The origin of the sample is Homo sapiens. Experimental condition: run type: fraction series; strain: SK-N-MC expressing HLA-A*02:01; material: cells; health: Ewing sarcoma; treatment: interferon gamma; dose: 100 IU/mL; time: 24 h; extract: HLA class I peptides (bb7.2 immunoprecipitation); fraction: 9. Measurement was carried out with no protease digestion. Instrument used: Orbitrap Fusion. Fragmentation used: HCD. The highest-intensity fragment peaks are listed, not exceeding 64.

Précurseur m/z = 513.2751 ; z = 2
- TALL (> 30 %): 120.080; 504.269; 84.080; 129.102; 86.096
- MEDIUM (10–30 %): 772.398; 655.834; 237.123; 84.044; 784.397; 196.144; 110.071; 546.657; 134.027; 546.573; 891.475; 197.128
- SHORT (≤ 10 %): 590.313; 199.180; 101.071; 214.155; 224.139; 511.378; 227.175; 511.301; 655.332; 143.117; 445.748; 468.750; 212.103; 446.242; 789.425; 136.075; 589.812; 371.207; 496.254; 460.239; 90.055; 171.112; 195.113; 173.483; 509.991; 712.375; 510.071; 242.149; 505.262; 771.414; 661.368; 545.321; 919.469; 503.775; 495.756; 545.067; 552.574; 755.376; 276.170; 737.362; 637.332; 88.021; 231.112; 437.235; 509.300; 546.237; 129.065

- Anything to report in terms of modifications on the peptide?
  No, none.

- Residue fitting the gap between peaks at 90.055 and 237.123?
  gap=147.068; residue=phenylalanine (F); residue mass=147.068

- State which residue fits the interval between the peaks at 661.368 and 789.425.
  With a residue mass of 128.059, glutamine (Q) matches the gap of 128.057.

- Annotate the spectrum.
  [(84.044, "immonium Q-NH3"), (84.080, "immonium K-NH3"), (86.096, "immonium L/I"), (90.055, "y1"), (101.071, "a1"), (120.080, "immonium F"), (214.155, "a2"), (224.139, "b2-H2O"), (237.123, "y2"), (242.149, "b2"), (276.170, "int. FK"), (371.207, "b3-H2O"), (460.239, "b8-NH3^2"), (468.750, "b8^2"), (504.269, "precursor-H2O^2"), (637.332, "y6"), (661.368, "b6"), (771.414, "b7-H2O"), (772.398, "b7-NH3"), (784.397, "y7"), (789.425, "b7"), (919.469, "b8-NH3")]

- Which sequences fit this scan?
  QLFKGSQFA (0.99)